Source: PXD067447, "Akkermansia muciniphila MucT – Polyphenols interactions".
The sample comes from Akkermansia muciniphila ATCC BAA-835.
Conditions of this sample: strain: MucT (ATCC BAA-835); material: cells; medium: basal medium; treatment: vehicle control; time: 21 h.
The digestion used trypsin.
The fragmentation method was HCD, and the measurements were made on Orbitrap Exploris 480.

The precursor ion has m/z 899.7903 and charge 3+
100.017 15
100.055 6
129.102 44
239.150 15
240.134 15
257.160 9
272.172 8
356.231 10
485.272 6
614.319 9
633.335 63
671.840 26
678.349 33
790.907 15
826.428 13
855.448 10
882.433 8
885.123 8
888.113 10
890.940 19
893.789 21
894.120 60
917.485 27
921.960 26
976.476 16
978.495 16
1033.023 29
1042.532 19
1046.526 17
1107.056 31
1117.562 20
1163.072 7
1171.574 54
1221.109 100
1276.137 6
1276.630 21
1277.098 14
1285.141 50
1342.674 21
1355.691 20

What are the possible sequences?
1. KQVEEQIGRGTEPQAEGNIPYTPR (99%)

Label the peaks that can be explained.
b2-H2O = 239.150, b2-NH3 = 240.134, b2 = 257.160, y2 = 272.172, b3 = 356.231, b4 = 485.272, b5 = 614.319, y5 = 633.335, y12++ = 671.840, b12++ = 678.349, b14++ = 790.907, b15++ = 826.428, b7 = 855.448, b16-NH3++ = 882.433, b16++ = 890.940, p-H2O+++ = 893.789, p-NH3+++ = 894.120, y8 = 917.485, y17++ = 921.960, b18++ = 976.476, y18++ = 978.495, b19++ = 1033.023, y19++ = 1042.532, y9 = 1046.526, y20++ = 1107.056, y10 = 1117.562, b21++ = 1163.072, y21++ = 1171.574, y22++ = 1221.109, y23-H2O++ = 1276.137, y23-NH3++ = 1276.630, y23++ = 1285.141, y12 = 1342.674, b12 = 1355.691

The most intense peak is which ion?
The annotation at m/z 1221.109 is y22++, which stands for the last 22 residues (VEEQIGRGTEPQAEGNIPYTPR), charge 2+.

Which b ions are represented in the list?
b2, b3, b4, b5, b7, b12, b14, b15, b16, b18, b19 and b21.